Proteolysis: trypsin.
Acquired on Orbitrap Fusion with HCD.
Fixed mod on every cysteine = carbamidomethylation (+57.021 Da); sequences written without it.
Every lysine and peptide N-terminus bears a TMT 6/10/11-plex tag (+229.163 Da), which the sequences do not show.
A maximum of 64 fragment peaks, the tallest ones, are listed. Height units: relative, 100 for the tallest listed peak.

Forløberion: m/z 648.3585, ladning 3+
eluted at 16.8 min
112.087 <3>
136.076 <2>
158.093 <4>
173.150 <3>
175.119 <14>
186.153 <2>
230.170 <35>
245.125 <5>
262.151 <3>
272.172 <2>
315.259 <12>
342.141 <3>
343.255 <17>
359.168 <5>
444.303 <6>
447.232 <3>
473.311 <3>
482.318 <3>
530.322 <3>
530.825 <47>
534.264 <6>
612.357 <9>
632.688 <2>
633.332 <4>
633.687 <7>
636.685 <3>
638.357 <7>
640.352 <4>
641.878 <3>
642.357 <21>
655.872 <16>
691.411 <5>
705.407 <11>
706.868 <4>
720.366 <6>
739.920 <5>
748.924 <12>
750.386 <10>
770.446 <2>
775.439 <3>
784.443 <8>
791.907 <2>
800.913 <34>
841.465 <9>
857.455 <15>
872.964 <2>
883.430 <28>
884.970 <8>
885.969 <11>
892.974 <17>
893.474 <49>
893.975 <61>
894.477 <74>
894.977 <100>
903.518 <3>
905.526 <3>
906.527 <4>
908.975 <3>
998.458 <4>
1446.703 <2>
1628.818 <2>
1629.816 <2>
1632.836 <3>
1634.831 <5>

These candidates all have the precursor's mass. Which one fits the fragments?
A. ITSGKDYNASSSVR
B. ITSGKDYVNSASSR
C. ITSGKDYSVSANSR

Option C. Matches (b and y ions) = 13 for A, 15 for B and 21 for C.

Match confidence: secure, 99%
Peaks accounted for: b6^2 530.825 | intact tag 230.170 | y13^2 800.913 | y8 883.430 | precursor-H2O^3 642.357 | b1 343.255 | b8^2 655.872 | y1 175.119 | b10^2 748.924 | a1 315.259 | b9^2 705.407 | y12^2 750.386 | b12^2 841.465 | b7^2 612.357 | b11^2 784.443 | y7 720.366 | y5 534.264 | b2 444.303 | y2-NH3 245.125 | y3-NH3 359.168 | b10-H2O^2 739.920 | y1-NH3 158.093 | y6 633.332 | y11^2 706.868 | y9 998.458 | y4 447.232 | b11-H2O^2 775.439 | b5^2 473.311 | immonium R-NH3 112.087 | y2 262.151 | immonium Y 136.076 | y13-H2O^2 791.907